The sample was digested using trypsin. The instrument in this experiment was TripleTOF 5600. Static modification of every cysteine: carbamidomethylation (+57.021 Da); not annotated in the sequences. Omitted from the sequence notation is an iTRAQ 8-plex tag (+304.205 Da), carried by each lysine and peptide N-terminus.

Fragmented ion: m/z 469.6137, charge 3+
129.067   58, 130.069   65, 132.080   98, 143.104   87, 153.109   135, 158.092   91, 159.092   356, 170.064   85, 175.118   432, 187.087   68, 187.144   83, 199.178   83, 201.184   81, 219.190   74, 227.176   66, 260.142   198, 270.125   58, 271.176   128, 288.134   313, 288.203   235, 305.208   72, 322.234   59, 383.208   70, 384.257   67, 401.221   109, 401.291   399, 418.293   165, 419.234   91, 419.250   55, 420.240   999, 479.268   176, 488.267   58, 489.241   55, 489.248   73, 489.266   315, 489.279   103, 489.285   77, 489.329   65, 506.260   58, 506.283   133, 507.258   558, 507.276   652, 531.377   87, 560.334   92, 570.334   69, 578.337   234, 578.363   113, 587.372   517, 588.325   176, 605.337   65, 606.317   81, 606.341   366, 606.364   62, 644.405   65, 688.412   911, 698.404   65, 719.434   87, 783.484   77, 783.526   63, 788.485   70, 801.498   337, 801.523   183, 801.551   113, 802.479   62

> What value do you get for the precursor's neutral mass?
Subtract 1.00728 from the m/z and multiply the result by 3: 1405.819 Da.

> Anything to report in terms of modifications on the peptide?
No reportable modification.

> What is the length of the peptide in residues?
Residues: 9.

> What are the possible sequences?
DSVLTWLLR (0.99)

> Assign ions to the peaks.
y1-NH3 at 158.092; immonium W at 159.092; y1 at 175.118; LL internal at 227.176; TW-CO internal at 260.142; TW-H2O internal at 270.125; y2-NH3 at 271.176; TW internal at 288.134; y2 at 288.203; LTW-H2O internal at 383.208; y3-NH3 at 384.257; LTW internal at 401.221; y3 at 401.291; b1 at 420.240; a2 at 479.268; b2-H2O at 489.266; b2 at 507.276; y4-NH3 at 570.334; a3 at 578.337; y4 at 587.372; b3-H2O at 588.325; b3 at 606.341; y5 at 688.412; b4 at 719.434; y6-H2O at 783.484; y6 at 801.498

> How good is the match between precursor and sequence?
We calculate m/z 469.6151, so the error is -3.1 ppm.